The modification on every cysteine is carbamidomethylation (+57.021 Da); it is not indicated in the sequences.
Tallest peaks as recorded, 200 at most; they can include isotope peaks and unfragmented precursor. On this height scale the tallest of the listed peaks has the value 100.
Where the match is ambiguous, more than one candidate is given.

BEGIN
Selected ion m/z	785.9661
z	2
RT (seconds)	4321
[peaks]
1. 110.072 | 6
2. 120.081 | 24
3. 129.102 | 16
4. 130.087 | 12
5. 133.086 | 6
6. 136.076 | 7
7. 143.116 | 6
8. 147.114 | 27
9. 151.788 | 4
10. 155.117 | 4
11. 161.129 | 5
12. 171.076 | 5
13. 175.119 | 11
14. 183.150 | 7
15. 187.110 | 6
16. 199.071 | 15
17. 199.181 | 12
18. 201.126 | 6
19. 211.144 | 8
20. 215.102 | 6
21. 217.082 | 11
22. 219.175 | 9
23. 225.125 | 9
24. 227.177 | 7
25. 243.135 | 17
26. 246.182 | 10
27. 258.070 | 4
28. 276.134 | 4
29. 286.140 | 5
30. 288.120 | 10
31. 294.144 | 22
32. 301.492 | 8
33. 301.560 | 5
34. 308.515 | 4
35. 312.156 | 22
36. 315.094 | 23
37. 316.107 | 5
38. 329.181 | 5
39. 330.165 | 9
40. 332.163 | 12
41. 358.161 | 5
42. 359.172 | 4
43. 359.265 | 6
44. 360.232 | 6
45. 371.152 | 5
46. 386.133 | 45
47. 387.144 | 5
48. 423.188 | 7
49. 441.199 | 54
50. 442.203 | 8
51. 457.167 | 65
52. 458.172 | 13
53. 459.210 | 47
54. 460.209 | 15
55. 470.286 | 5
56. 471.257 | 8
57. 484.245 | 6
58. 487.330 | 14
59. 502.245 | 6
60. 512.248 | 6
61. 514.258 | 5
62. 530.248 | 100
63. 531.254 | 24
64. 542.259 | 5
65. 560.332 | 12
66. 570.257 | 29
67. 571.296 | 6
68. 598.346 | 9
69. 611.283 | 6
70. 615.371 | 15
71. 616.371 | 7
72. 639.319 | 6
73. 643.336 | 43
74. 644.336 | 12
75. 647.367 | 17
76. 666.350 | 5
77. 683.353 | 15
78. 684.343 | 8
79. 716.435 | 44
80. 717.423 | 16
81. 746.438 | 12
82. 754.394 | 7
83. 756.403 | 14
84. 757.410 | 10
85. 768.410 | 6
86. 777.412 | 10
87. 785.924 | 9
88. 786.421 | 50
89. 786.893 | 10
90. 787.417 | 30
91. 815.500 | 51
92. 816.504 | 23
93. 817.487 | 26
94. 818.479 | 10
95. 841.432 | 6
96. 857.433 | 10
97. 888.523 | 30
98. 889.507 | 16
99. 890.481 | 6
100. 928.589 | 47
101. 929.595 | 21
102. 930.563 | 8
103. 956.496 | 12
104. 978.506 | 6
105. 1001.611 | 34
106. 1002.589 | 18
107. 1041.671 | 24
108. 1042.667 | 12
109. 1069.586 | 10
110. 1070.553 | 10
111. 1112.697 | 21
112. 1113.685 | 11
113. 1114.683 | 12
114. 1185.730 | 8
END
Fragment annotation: 129.102 y1-H2O, 130.087 y1-NH3, 147.114 y1, 199.071 int. SE-H2O, 199.181 int. LL-CO, 201.126 int. VT, 217.082 int. SE, 225.125 b2-H2O, 227.177 int. LL, 243.135 b2, 246.182 y2, 288.120 int. SEA, 312.156 b3-H2O, 329.181 int. VTQ, 330.165 b3, 359.265 y3, 441.199 b4-H2O, 442.203 b4-H2O isotope, 459.210 b4, 471.257 int. TQQL, 487.330 y4, 530.248 b5, 531.254 b5 isotope, 598.346 y5-NH3, 615.371 y5, 616.371 y5 isotope, 643.336 b6, 644.336 b6 isotope, 716.435 y6, 756.403 b7, 757.410 b7 isotope, 815.500 y7, 816.504 y7 isotope, 928.589 y8, 929.595 y8 isotope, 1041.671 y9, 1042.667 y9 isotope, 1112.697 y10
Likeliest peptide: (+27.99)-ITSEALLVTQQLVK
P(correct): 90%
Elemental formula: C70H123N17O23
Calculated monoisotopic mass: 1569.8978 Da
Share of listed intensity explained: 47%
Cleavages seen: 12 of 13
Protein match: Cullin-associated NEDD8-dissociated protein 1 (CAND1, Q86VP6)
Protein positions: 535-548
Observed mass: 1569.918 Da
Residues whose order the peaks leave open: I1-T2

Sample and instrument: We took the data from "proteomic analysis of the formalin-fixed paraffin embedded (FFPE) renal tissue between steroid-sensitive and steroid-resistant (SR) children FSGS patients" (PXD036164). Sampled organism(s): Homo sapiens. Proteolysis was carried out with trypsin. Instrument and fragmentation method: Q Exactive HF, HCD.